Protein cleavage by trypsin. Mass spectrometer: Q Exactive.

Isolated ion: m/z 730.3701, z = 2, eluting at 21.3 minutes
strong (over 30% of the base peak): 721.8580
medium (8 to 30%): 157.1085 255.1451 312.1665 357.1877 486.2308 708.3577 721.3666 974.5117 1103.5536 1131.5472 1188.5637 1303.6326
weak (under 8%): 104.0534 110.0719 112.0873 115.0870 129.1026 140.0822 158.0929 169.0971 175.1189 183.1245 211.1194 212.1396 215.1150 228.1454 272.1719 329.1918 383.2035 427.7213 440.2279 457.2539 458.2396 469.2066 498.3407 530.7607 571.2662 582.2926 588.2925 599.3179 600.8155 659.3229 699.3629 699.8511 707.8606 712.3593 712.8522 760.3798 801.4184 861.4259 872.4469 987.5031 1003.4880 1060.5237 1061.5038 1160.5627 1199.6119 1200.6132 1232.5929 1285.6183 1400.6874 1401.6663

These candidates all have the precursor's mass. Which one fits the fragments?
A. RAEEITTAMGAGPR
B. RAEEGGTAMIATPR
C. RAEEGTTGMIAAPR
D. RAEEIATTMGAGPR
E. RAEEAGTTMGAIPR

Option: A; peptide: RAEEITTAMGAGPR.

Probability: 0.99
Peaks accounted for:
imm. M 104.05
imm. R-NH3 112.09
y1-H2O 157.11
y1-NH3 158.09
y1 175.12
b2-NH3 211.12
b2 228.15
y2-NH3 255.15
y2 272.17
y3-NH3 312.17
y3 329.19
b3 357.19
y4-NH3 383.20
b8-H2O^2+ 427.72
y5-NH3 440.23
y5 457.25
a4 458.24
b4-NH3 469.21
b4 486.23
b10^2+ 530.76
y6-NH3 571.27
b5-NH3 582.29
y6 588.29
b5 599.32
y7 659.32
prec-H2O^2+ 721.37
prec-NH3^2+ 721.86
y8 760.38
b7 801.42
y9 861.43
b8 872.45
y10 974.51
b9 1003.49
y11 1103.55
b11 1131.55
a12 1160.56
b12 1188.56
y12 1232.59
b13 1285.62
y13 1303.63